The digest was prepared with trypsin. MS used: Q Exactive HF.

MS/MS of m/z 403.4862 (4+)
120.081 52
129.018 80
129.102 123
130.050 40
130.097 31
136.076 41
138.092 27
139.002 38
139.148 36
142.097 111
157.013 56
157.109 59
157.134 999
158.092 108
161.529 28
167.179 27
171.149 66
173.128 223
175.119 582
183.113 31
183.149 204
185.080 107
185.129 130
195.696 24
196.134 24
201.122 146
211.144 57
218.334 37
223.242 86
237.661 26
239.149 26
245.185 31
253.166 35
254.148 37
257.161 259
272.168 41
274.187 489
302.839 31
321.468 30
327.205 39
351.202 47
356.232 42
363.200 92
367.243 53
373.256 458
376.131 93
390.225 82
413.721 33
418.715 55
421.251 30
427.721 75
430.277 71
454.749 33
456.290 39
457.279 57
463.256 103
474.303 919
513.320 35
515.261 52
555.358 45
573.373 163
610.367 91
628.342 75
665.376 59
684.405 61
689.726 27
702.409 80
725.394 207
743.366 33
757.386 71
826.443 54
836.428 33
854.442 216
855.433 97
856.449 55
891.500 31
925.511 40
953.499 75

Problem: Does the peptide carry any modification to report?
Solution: No, there is none to report.

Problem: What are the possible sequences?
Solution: AIPIRKDDEVTVVR (99%)

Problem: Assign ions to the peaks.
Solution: y_1 = 175.119, y_2 = 274.187, y_3 = 373.256, y_4 = 474.303, y_5 = 573.373, y_6 = 702.409, y_11²⁺ = 665.376, b_2 = 185.129, y_1-H2O = 157.109, y_1-NH3 = 158.092, y_2-NH3 = 257.161, y_3-NH3 = 356.232, y_4-H2O = 456.290, y_4-NH3 = 457.279, y_5-H2O = 555.358, y_6-H2O = 684.405, b_8-H2O = 891.500, a_2 = 157.134, internal VT-CO = 173.128, internal VT-H2O = 183.113, internal IP-CO = 183.149, internal VT = 201.122, internal IP = 211.144, internal PIR = 367.243, internal PIRKD = 610.367, internal PIRKDD = 725.394

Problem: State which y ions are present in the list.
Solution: y1, y2, y3, y4, y5, y6 and y11.

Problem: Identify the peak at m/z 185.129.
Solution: m/z 185.129 is labelled b_2, which refers to the first 2 residues (AI), charge 1+.